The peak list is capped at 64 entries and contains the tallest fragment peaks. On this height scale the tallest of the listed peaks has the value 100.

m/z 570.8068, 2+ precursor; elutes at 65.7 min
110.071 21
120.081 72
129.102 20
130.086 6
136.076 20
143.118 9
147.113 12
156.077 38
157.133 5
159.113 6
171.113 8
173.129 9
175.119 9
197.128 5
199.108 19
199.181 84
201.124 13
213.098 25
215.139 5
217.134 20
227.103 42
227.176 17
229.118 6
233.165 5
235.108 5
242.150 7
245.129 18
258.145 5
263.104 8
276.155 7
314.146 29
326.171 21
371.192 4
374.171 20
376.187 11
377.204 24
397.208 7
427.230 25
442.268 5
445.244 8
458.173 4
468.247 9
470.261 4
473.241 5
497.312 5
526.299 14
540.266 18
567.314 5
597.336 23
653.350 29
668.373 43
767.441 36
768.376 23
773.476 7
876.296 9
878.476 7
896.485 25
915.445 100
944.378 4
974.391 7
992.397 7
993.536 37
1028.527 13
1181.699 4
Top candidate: FPEVAAVLTGH (prob. 0.99)
Modifications: none
Molecular formula: C53H81N13O15
Matched intensity: 56%
Neutral mass: 1139.599 Da
Termini: one end was not made by the enzyme
Stretches of unproven order: none
Peak annotations: immonium F (120.08), y7 (668.37), internal PE (227.10), y1 (156.08), y10 (993.54), y8 (767.44), y3 (314.15), y9 (896.49), y2 (213.10), y4 (427.23), y6 (597.34), immonium H (110.07), internal PEV (326.17), a2 (217.13), b3 (374.17), internal PE-CO (199.11), b2 (245.13), y5 (526.30), internal EV-CO (201.12), internal PEVAA (468.25), internal VA-CO (143.12), internal VA (171.11), a4 (445.24), internal VAA (242.15), internal PEVA (397.21), y9-H2O (878.48), internal EV (229.12), internal LT-H2O (197.13), internal PEVAAV (567.31), internal LT (215.14), b4 (473.24), internal EVAA (371.19)

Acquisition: The proteins underwent trypsin digestion. Data were collected on Orbitrap Exploris 480.